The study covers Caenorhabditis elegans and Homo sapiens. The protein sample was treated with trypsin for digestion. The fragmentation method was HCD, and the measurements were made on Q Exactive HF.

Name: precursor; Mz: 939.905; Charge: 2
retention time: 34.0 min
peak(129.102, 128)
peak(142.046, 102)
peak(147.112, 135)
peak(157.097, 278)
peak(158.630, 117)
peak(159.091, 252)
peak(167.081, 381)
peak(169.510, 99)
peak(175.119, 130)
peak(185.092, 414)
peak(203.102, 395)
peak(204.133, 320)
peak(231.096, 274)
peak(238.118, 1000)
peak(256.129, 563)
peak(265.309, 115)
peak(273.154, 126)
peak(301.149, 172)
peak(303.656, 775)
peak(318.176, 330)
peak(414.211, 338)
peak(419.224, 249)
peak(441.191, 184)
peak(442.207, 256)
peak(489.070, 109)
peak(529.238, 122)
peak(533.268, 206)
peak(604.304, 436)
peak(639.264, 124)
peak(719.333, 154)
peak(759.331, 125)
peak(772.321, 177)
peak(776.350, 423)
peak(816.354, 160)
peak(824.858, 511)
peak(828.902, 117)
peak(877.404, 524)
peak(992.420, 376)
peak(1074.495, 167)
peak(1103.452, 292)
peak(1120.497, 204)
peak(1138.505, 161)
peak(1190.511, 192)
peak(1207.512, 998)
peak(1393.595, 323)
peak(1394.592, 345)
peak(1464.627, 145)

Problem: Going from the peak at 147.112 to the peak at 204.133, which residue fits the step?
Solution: The two peaks differ by 57.021; this matches glycine (G), residue mass 57.021.

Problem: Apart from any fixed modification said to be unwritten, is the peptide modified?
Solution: None.

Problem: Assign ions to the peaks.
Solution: 147.112 [y1]; 204.133 [y2]; 318.176 [y3]; 419.224 [y4]; 533.268 [y5]; 604.304 [y6]; 719.333 [y7]; 776.350 [y8]; 877.404 [y9]; 992.420 [y10]; 1120.497 [y11]; 1207.512 [y12]; 1393.595 [y13]; 1464.627 [y14]; 824.858 [y16++]; 231.096 [b2]; 759.331 [b7]; 1103.452 [b10]; 129.102 [y1-H2O]; 301.149 [y3-NH3]; 816.354 [y16-NH3++]; 203.102 [a2]; 157.097 [internal PS-CO]; 167.081 [internal PS-H2O]; 185.092 [internal PS]; 238.118 [internal PSA-H2O]; 256.129 [internal PSA]; 442.207 [internal PSAW]; 529.238 [internal PSAWS]; 159.091 [imm. W]; 1394.592 [y13 13C]

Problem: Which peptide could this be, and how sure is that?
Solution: TEPSAWSQDTGDANTNGK
P(correct): 99%